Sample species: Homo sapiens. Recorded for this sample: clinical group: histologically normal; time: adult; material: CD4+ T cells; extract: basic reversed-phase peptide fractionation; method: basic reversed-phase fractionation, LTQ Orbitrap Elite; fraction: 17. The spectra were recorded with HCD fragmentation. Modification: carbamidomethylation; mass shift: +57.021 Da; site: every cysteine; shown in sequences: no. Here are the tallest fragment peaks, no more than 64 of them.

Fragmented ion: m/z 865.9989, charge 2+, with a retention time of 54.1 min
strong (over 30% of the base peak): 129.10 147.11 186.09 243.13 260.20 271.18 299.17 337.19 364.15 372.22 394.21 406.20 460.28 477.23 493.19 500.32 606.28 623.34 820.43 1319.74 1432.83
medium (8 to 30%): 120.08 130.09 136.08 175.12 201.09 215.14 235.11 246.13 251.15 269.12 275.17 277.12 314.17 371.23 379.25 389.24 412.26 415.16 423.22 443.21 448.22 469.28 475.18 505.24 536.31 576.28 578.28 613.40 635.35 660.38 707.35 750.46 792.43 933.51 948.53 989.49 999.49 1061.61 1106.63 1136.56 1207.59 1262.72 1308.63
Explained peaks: 129.10: y1-H2O, 130.09: y1-NH3, 147.11: y1, 186.09: b2, 271.18: a3, 275.17: y3, 299.17: b3, 372.22: y4, 379.25: int HIK, 412.26: b4, 469.28: b5, 500.32: y5, 613.40: y6, 660.38: y13^2, 750.46: y7, 1106.63: y10, 1262.72: y12, 1319.74: y13, 1432.83: y14
ID: [Carbamyl]-AAILGGVDQIHIKPGAK
Assignment confidence: 0.99
Calculated monoisotopic mass: 1729.9839 Da; Cleavages seen: 11 of 16; Organism: Homo sapiens; Measured neutral mass: 1729.983 Da